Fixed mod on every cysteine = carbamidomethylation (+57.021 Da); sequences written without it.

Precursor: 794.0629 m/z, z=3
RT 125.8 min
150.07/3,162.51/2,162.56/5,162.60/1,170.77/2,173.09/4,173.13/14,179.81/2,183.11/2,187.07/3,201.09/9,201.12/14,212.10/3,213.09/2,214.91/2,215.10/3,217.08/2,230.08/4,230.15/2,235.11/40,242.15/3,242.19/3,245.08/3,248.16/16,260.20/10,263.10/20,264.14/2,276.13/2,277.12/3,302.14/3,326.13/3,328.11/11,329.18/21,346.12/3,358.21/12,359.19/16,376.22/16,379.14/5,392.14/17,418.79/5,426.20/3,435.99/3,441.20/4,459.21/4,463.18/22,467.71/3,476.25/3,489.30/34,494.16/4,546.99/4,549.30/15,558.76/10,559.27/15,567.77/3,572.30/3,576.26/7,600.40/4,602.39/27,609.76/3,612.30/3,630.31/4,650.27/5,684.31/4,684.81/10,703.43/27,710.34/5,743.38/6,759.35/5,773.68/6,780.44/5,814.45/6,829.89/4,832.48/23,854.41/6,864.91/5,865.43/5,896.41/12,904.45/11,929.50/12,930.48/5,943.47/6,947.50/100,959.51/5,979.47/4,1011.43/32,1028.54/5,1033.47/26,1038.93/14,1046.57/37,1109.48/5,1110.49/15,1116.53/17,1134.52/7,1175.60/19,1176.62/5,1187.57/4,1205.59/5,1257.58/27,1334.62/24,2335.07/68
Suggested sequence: DFEALKAEETAEVDETLLQTK (very high)
PTMs: none
Calculated mass: 2379.1693 Da
Precursor mass error: -1.0 ppm
Share of listed intensity explained: 61%
Cleavages seen: 16 of 20
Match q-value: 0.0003
Order taken from the database: D1-F2, K6-E8, T20-K21
Fragment matches: y2 = 248.16 | y3 = 376.22 | y4 = 489.30 | y5 = 602.39 | y6 = 703.43 | y7 = 832.48 | y8 = 947.50 | y9 = 1046.57 | y10 = 1175.60 | y17^2+ = 959.51 | b2 = 263.10 | b3 = 392.14 | b4 = 463.18 | b5 = 576.26 | b8 = 904.45 | b9 = 1033.47 | b10 = 1134.52 | b10^2+ = 567.77 | b11 = 1205.59 | b12 = 1334.62 | y2-18 = 230.15 | y3-18 = 358.21 | y3-17 = 359.19 | y7-18 = 814.45 | y8-18 = 929.50 | y8-17 = 930.48 | b10-18 = 1116.53 | b10-18^2+ = 558.76 | b11-18 = 1187.57 | a2 = 235.11 | int(TA) = 173.09 | int(EA) = 201.09 | int(VD) = 215.10 | int(DE-28) = 217.08 | int(LQ) = 242.15 | int(LK) = 242.19 | int(DE) = 245.08 | int(FE) = 277.12 | int(ETA) = 302.14 | int(DET-18) = 328.11 | int(KAE) = 329.18 | int(DET) = 346.12 | int(DETL) = 459.21

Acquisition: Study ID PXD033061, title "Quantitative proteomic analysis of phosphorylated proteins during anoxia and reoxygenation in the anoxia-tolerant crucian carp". Sample from Carassius carassius. Sample details: material: brain; extract: phosphopeptides (TiO2 enrichment). The peptides result from digestion with trypsin. Instrument | Q Exactive.